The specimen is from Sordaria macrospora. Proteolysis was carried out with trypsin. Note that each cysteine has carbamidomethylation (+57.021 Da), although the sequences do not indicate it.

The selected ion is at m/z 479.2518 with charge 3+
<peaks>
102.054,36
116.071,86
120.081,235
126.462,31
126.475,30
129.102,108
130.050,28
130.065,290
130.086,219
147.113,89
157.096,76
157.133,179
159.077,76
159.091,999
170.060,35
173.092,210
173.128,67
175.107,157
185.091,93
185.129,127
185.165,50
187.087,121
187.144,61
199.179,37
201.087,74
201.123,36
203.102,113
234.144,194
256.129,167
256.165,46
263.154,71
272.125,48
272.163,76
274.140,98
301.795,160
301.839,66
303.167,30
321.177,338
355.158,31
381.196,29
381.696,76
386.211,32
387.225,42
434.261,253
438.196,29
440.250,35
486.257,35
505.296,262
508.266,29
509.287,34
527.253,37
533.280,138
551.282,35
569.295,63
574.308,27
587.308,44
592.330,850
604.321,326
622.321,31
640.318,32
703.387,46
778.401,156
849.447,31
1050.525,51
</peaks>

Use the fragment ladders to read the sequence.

Precursor m/z 479.2518, charge 3+, neutral mass 1434.734 Da.

With water plus a proton (19.018) as the starting point, the y ladder from the C-terminus reads:
y1 147.113: +128.095 = K
y2 234.144: +87.031 = S
y3 321.177: +87.033 = S
y4 434.261: +113.084 = L/I
y5 505.296: +71.035 = A
y6 592.330: +87.034 = S
y8 849.447: +257.117 = a gap that fits A + W, or E + Q (order open)
Taking the last y ion from MH+ leaves 586.29 = a gap (residues unknown)

b series (read from the N-terminus; start 1.007, a proton):
b2 203.102: +202.095 = a gap that fits A + M, or T + T (order open)
b3 274.140: +71.038 = A
b4 387.225: +113.085 = L/I
b6 587.308: +200.083 = a gap that fits A + E (order open)

Result: <gap 202.095>AL<gap 200.083><gap 257.117>SALSSK, incomplete where a mass is shown. Any L could be I.

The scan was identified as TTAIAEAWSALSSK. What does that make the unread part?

202.095: TT, 202.095 by calculation
200.083: AE, 200.080 by calculation
257.117: AW, 257.116 by calculation
Whole peptide: calculated 1434.735 Da, measured 1434.734.

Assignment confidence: 99%
Peak assignments: 102.054: immonium E | 129.102: y1-H2O | 130.086: y1-NH3 | 147.113: y1 | 157.133: AI-CO internal | 159.077: SA internal | 159.091: immonium W | 173.092: TA internal | 173.128: LS-CO internal | 175.107: a2 | 185.091: b2-H2O | 185.129: AI internal | 201.087: AE internal | 201.123: LS internal | 203.102: b2 | 234.144: y2 | 256.129: b3-H2O | 256.165: AIA internal | 272.125: AEA internal | 272.163: SAL internal | 274.140: b3 | 303.167: y3-H2O | 321.177: y3 | 381.196: y7-NH3++ | 387.225: b4 | 434.261: y4 | 440.250: b5-H2O | 505.296: y5 | 569.295: b6-H2O | 587.308: b6 | 592.330: y6 | 849.447: y8